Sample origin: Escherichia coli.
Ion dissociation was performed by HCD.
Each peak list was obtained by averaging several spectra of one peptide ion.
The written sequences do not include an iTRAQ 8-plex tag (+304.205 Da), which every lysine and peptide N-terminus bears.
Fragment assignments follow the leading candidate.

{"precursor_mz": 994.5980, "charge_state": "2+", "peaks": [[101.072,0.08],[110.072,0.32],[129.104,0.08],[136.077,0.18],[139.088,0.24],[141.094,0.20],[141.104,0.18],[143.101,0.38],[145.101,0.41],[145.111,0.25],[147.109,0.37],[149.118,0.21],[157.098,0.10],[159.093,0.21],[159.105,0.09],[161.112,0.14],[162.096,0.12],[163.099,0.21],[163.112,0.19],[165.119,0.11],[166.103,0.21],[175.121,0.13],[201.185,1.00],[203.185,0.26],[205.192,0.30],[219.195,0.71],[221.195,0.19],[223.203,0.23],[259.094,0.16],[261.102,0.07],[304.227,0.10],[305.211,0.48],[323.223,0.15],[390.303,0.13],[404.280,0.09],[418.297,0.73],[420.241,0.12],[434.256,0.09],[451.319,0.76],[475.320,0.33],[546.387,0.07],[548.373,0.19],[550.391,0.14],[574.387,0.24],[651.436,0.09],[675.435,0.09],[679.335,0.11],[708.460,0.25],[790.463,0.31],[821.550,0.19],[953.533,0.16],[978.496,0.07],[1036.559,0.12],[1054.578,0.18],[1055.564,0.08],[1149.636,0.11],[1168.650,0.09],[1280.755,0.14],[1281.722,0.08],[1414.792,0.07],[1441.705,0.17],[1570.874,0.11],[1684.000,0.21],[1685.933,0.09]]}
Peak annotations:
* 451.32 = y1 +K
* 550.39 = y2 +V
* 651.44 = y3 +T
* 708.46 = y4 +G
* 821.55 = y5 +L
* 1414.79 = y10
* 1570.87 = y12 +GV
* 418.30 = b1 +I
* 475.32 = b2 +G
* 574.39 = b3 +V
* 675.44 = b4 +T
* 790.46 = b5 +D
* 953.53 = b6 +Y
* 1054.58 = b7 +T
* 1280.76 = b9 +IL
* 1036.56 = b7-18
* 1149.64 = b8-18
* 390.30 = a1
* 546.39 = a3
* 136.08 = Imm-Y
* 305.21 = whole tag
ID: IGVTDYTILGTVK
Conf.: 99%
Elemental formula: C77[13C]14H154N20[15N]2O26; Calculated monoisotopic mass: 1987.1815 Da; Explained intensity: 36%; Backbone bonds with an ion: 12 of 12; Protein's organism: Escherichia coli